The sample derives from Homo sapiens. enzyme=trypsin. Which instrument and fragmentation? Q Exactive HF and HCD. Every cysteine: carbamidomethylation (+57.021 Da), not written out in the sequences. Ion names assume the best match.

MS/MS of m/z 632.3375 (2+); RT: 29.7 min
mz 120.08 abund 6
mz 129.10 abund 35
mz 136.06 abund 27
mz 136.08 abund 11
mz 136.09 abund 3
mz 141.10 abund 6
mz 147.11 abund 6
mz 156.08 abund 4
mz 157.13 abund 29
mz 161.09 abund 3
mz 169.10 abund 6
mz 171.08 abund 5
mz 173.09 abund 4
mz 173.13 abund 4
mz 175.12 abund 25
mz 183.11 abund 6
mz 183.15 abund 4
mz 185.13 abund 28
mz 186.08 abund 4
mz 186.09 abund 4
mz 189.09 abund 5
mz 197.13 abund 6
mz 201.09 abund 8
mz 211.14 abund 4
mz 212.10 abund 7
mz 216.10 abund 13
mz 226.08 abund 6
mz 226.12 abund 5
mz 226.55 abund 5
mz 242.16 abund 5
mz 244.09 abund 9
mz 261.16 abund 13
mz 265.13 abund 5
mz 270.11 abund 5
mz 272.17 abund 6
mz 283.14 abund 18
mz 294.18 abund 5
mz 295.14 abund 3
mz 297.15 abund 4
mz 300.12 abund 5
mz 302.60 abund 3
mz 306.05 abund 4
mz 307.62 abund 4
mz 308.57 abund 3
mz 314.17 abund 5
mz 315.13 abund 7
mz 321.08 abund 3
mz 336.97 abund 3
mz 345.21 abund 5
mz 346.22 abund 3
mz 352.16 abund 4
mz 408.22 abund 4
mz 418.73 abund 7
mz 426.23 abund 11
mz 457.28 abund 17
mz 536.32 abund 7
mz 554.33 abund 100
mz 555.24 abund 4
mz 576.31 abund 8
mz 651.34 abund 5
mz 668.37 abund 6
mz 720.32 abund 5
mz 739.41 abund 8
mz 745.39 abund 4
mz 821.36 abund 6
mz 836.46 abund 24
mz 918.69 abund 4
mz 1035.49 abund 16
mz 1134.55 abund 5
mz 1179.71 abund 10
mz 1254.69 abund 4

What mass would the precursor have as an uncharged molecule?
Taking the proton mass 1.00728 off the m/z and then multiplying by 2 gives 1262.660 Da.

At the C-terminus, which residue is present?
Lysine (K).

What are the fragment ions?
ion	m/z
y1 +K	147.11
y3 +GG	261.16
y5 +PV	457.28
y6 +P	554.33
y7 +N	668.37
y8 +A	739.41
y9 +P	836.46
y9 2+	418.73
b2 +IA	185.13
b3 +E	314.17
y1-H2O	129.10
y7-NH3	651.34
a2	157.13
internal NPA	283.14
internal PPV	294.18
internal AEN	315.13
internal NPPV	408.22
internal PANPPV	576.31

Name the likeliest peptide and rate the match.
IAENPANPPVGGK (0.99)

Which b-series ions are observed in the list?
b2 and b3.

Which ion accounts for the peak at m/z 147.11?
The ion observed at m/z 147.11 is y1. It represents the last residue (K), charge 1+.

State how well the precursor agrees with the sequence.
The theoretical m/z is 632.3382, which gives an error of -1.1 ppm.

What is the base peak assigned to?
m/z 554.33 = y6; the last 6 residues (PPVGGK), charge 1+.